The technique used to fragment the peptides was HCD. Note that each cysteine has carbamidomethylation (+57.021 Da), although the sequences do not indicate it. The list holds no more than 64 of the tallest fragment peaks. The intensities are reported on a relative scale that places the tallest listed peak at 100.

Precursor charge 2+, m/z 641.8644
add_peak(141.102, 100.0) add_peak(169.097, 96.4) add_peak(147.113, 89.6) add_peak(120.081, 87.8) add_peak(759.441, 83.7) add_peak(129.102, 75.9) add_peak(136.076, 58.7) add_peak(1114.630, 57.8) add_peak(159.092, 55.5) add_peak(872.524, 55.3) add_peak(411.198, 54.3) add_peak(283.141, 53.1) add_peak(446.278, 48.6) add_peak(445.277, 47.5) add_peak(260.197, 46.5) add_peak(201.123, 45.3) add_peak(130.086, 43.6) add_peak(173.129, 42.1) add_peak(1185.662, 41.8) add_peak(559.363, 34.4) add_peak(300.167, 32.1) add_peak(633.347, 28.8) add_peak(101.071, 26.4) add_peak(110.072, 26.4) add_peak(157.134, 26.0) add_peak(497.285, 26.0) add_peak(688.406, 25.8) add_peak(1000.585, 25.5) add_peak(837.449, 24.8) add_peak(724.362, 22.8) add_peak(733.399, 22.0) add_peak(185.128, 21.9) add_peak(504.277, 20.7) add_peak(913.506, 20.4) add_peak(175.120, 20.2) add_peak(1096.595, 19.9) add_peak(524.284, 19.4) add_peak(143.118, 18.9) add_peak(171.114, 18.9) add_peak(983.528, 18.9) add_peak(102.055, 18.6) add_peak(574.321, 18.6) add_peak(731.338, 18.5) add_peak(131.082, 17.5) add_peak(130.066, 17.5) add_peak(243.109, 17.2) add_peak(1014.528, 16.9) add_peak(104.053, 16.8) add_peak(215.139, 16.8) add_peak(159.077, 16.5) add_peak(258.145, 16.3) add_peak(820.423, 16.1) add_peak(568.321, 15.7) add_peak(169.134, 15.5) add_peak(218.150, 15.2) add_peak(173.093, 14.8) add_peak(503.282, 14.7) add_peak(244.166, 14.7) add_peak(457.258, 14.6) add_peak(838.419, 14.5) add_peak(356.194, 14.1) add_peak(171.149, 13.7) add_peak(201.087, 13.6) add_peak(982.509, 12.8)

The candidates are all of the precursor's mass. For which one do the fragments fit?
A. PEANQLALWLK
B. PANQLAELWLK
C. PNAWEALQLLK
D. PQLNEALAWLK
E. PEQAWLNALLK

B, sequence PANQLAELWLK.

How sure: 0.99
Fragment assignments: {"101.071": "Imm-Q", "102.055": "Imm-E", "129.102": "y1-H2O+", "130.086": "y1-NH3+", "141.102": "a2+", "147.113": "y1+", "157.134": "int LA-CO", "159.092": "Imm-W", "169.097": "b2+", "173.093": "int AE-CO", "185.128": "int LA", "201.087": "int AE", "243.109": "int NQ", "260.197": "y2+", "283.141": "b3+", "356.194": "int NQL", "411.198": "b4+", "446.278": "y3+", "524.284": "b5+", "559.363": "y4+", "633.347": "parent-NH3++", "688.406": "y5+", "724.362": "b7+", "759.441": "y6+", "820.423": "b8-NH3+", "837.449": "b8+", "872.524": "y7+", "1000.585": "y8+", "1114.630": "y9+", "1185.662": "y10+"}